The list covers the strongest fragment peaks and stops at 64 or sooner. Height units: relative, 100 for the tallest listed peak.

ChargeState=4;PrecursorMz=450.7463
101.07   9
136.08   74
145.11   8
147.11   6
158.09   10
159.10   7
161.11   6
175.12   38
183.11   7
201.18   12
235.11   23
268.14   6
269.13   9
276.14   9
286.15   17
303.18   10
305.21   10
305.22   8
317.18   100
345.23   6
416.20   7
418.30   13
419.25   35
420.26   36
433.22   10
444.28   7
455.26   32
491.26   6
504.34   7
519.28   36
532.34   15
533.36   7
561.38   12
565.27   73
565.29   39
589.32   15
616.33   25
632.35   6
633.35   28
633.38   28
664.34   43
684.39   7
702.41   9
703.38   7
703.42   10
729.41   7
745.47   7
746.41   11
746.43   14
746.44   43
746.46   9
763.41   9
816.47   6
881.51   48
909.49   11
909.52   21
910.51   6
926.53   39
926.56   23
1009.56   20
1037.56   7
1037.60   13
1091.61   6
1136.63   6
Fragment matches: 175.12: y1, 303.18: y2, 565.27: y4, 664.34: y5, 763.41: y6, 317.18: b3(2+), 746.44: b4, 909.52: b5, 455.26: b5(2+), 1037.56: b6, 519.28: b6(2+), 1136.63: b7, 158.09: y1-NH3, 286.15: y2-NH3, 433.22: y3-NH3, 616.33: b3-NH3, 729.41: b4-NH3, 881.51: a5, 136.08: Y immonium, 305.21: whole tag
Candidates:
1) [+304.2054]-RGDLYQVVDFQR - 99%
Mass error: -4.0 ppm
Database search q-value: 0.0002
Species: Arachis hypogaea
Residues the ladder does not order: R1-D3, D9-F10

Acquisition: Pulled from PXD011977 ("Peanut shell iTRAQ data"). Sample species: Arachis hypogaea. The sample: run type: fraction series; material: shell; extract: high-pH reversed-phase peptide fraction; itraq channels: mixed treatment conditions. Protease: trypsin. Instrument = TripleTOF 5600.